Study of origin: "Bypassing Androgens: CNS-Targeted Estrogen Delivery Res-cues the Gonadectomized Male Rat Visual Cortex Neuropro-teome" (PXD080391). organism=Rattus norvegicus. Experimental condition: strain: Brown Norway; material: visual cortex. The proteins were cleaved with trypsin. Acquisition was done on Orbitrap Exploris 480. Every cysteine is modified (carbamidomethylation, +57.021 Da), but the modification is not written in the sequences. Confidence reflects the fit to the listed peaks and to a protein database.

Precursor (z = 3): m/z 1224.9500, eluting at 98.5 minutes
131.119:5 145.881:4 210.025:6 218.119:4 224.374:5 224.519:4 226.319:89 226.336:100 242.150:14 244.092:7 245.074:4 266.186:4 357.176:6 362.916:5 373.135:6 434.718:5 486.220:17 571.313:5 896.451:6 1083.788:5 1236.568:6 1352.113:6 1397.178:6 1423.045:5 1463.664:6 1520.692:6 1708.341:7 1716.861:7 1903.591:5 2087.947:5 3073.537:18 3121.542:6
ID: IQDEIPALSVSRPQ[Deamidated]TGLSFLGPEPEDLEDLYSR
P(correct): 35%
Neutral mass: 3671.828 Da
Fragment matches: b2 = 242.150, b3 = 357.176, b4 = 486.220, y10 = 1236.568, y25^2 = 1397.178